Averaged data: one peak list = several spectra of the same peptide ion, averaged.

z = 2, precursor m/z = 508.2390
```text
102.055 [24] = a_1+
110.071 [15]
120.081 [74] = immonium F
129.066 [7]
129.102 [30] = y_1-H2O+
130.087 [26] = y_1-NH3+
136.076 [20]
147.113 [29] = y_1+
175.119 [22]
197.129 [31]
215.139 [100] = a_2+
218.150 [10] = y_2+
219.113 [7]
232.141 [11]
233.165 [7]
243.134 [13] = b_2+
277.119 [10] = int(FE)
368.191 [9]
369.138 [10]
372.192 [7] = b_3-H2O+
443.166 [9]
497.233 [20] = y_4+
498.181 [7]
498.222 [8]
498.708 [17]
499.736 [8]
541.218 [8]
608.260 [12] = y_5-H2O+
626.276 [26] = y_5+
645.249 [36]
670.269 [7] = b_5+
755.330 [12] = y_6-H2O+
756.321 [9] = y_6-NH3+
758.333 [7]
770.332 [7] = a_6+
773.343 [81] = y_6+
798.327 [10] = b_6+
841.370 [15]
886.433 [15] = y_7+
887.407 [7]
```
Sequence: ELFEEQAK with a sodium ion in place of a proton (+21.982 Da); the site is not settled
Estimated confidence: 0.99
From protein: Trigger factor (tig, P0A850)
Species: Escherichia coli

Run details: Sample origin: Escherichia coli. Fragmentation was done with HCD.